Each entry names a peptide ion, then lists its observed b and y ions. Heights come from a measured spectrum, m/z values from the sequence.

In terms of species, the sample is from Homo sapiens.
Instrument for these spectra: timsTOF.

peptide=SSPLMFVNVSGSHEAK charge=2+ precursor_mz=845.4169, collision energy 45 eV
mz=385.208 int=65 [b4];
mz=484.251 int=40 [y4];
mz=516.249 int=67 [b5];
mz=628.305 int=53 [y6];
mz=663.317 int=30 [b6];
mz=715.337 int=100 [y7];
mz=762.385 int=88 [b7];
mz=814.405 int=39 [y8];
mz=928.448 int=70 [y9];
mz=1027.517 int=59 [y10];
mz=1174.585 int=8 [y11];
mz=1206.582 int=38 [b12];
mz=1305.626 int=32 [y12]

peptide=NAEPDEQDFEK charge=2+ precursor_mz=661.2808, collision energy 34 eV
mz=315.130 int=29 [b3];
mz=423.224 int=39 [y3];
mz=538.251 int=49 [y4];
mz=656.252 int=32 [b6];
mz=666.309 int=15 [y5];
mz=795.352 int=29 [y6];
mz=910.379 int=5 [y7];
mz=1007.432 int=100 [y8];
mz=1136.474 int=28 [y9]

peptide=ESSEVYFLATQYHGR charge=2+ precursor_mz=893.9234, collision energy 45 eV
mz=532.225 int=36 [b5];
mz=532.263 int=100 [y4];
mz=660.321 int=67 [y5];
mz=695.288 int=74 [b6];
mz=761.369 int=97 [y6];
mz=832.406 int=56 [y7];
mz=842.357 int=83 [b7];
mz=945.490 int=58 [y8];
mz=955.441 int=47 [b8];
mz=1092.558 int=51 [y9];
mz=1255.622 int=31 [y10]

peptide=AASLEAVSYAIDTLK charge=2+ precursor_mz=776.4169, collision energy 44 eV
mz=343.198 int=59 [b4];
mz=361.245 int=30 [y3];
mz=472.240 int=56 [b5];
mz=476.271 int=46 [y4];
mz=543.277 int=39 [b6];
mz=589.356 int=51 [y5];
mz=642.346 int=19 [b7];
mz=660.393 int=50 [y6];
mz=729.378 int=32 [b8];
mz=823.456 int=100 [y7];
mz=910.488 int=90 [y8];
mz=1009.556 int=35 [y9];
mz=1080.594 int=46 [y10];
mz=1209.636 int=59 [y11];
mz=1322.720 int=39 [y12]

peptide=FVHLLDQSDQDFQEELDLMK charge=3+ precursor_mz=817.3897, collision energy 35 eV
mz=384.203 int=87 [b3];
mz=391.237 int=75 [y3];
mz=427.232 int=100 [b7 2+];
mz=497.287 int=54 [b4];
mz=506.264 int=82 [y4];
mz=576.784 int=50 [y9 2+];
mz=592.291 int=46 [b10 2+];
mz=610.371 int=50 [b5];
mz=619.348 int=76 [y5];
mz=649.804 int=81 [b11 2+];
mz=725.398 int=39 [b6];
mz=748.391 int=44 [y6];
mz=799.356 int=79 [y13 2+];
mz=851.889 int=51 [b14 2+];
mz=853.457 int=50 [b7];
mz=877.434 int=60 [y7];
mz=940.489 int=55 [b8];
mz=1005.492 int=93 [y8];
mz=1055.516 int=66 [b9];
mz=1152.528 int=9 [b19 2+];
mz=1152.561 int=36 [y9];
mz=1267.588 int=20 [y10];
mz=1298.601 int=46 [b11];
mz=1445.670 int=43 [b12]

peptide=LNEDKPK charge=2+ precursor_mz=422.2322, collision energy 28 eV
mz=244.166 int=89 [y2];
mz=357.177 int=74 [b3];
mz=372.261 int=50 [y3];
mz=487.287 int=55 [y4];
mz=600.299 int=7 [b5];
mz=616.330 int=100 [y5];
mz=730.373 int=45 [y6]